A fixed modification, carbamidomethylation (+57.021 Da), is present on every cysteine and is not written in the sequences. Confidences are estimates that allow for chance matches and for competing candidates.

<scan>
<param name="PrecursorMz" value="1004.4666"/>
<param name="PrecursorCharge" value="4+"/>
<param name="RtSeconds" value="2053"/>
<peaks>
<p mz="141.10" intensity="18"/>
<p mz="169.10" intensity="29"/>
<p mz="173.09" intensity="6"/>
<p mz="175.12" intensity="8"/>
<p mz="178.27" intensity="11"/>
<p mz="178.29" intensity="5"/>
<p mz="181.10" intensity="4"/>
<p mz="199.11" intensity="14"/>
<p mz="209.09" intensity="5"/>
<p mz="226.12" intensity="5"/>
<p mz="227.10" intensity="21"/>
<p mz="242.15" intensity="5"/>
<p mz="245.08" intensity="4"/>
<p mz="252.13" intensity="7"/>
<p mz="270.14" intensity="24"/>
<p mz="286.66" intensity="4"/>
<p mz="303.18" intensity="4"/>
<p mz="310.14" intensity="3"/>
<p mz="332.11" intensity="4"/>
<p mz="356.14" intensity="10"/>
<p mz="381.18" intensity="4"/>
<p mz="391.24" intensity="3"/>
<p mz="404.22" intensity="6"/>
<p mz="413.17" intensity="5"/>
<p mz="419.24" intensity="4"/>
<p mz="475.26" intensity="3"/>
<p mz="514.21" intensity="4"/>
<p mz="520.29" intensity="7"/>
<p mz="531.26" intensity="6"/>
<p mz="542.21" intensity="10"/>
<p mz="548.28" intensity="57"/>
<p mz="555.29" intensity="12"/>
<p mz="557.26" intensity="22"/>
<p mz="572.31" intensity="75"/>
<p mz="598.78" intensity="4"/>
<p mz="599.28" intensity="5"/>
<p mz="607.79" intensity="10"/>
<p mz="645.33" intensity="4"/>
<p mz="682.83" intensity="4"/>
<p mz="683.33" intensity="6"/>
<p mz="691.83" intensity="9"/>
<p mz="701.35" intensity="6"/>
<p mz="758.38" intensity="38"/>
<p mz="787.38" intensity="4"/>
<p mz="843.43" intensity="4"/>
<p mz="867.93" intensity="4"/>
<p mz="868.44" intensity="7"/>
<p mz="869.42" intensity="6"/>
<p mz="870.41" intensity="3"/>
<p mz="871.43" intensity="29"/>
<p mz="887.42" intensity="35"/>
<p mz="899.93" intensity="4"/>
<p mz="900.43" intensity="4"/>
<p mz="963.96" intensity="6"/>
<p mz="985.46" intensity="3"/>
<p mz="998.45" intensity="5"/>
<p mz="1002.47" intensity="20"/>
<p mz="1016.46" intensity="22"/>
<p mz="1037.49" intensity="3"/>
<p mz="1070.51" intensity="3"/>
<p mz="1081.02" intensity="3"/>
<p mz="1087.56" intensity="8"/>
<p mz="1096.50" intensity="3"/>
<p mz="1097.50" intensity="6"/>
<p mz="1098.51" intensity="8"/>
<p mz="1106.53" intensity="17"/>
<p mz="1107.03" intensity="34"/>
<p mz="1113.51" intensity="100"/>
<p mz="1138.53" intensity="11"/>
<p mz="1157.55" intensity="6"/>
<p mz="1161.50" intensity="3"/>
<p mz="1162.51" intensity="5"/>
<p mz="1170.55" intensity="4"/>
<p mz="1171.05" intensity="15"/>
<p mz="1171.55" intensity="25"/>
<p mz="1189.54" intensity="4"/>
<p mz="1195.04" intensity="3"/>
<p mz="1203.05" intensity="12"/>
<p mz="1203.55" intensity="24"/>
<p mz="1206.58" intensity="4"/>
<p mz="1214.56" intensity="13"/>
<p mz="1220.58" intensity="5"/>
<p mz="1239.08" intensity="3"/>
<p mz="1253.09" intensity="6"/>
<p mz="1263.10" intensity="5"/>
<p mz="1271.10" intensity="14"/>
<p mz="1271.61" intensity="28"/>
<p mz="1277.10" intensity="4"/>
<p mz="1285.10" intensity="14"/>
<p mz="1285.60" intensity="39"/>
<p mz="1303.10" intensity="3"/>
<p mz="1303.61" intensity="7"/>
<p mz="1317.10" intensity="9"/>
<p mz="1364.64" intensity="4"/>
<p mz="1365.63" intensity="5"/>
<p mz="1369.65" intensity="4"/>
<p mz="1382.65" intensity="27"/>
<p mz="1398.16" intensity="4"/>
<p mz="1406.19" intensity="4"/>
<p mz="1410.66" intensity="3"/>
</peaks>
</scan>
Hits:
#1 RYVEPPEMIGPM[Oxidation]RPEQFSDEVEPATPEEGEPATQR (0.98)
Molecular formula: C172H264N46O61S2; Calculated monoisotopic mass: 4013.8411 Da; Precursor mass error: -1.0 ppm; Cleavages seen: 24 of 34; Stretches of unproven order: R1-V3, P6-E7, I9-E15, V21-E22
Fragment annotation:
| m/z | ion |
|---|---|
| 141.10 | int(PA-CO) |
| 169.10 | int(PA) |
| 173.09 | int(AT) |
| 175.12 | y1+ |
| 181.10 | int(TP-H2O) |
| 199.11 | int(TP) |
| 209.09 | int(EP-H2O) |
| 227.10 | int(EP) |
| 245.08 | int(DE) |
| 252.13 | int(PAT-H2O) |
| 270.14 | int(PAT) |
| 286.66 | y5++ |
| 303.18 | y2+ |
| 332.11 | int(SDE) |
| 356.14 | int(PEE) |
| 391.24 | a3+ |
| 404.22 | y3+ |
| 413.17 | int(PEEG) |
| 419.24 | b3+ |
| 475.26 | y4+ |
| 520.29 | a4+ |
| 531.26 | b4-NH3+ |
| 542.21 | int(PEEGE) |
| 548.28 | b4+ |
| 555.29 | y5-NH3+ |
| 557.26 | y10++ |
| 572.31 | y5+ |
| 598.78 | y11-H2O++ |
| 599.28 | y11-H2O++ isotope |
| 607.79 | y11++ |
| 645.33 | b5+ |
| 682.83 | y13-H2O++ |
| 683.33 | y13-H2O++ isotope |
| 691.83 | y13++ |
| 701.35 | y6+ |
| 758.38 | y7+ |
| 869.42 | y8-H2O+ |
| 870.41 | y16++ |
| 871.43 | b7+ |
| 887.42 | y8+ |
| 899.93 | b15++ |
| 900.43 | b15++ isotope |
| 963.96 | b16++ |
| 998.45 | y9-H2O+ |
| 1002.47 | b8+ |
| 1016.46 | y9+ |
| 1037.49 | b17++ |
| 1081.02 | b18++ |
| 1113.51 | y10+ |
| 1138.53 | b19++ |
| 1203.05 | b20++ |
| 1203.55 | b20++ isotope |
| 1214.56 | y11+ |
| 1285.60 | y12+ |
| 1317.10 | b22++ |
| 1364.64 | y13-H2O+ |
| 1365.63 | b23++ |
| 1382.65 | y13+ |

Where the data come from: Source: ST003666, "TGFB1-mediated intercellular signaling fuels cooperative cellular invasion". The origin of the sample is Homo sapiens. Sample details: material: conditioned medium; strain: follower subpopulation. Proteolysis was carried out with trypsin. The spectra come from Thermo Orbitrap Fusion Lumos Tribrid, and fragmentation was by HCD.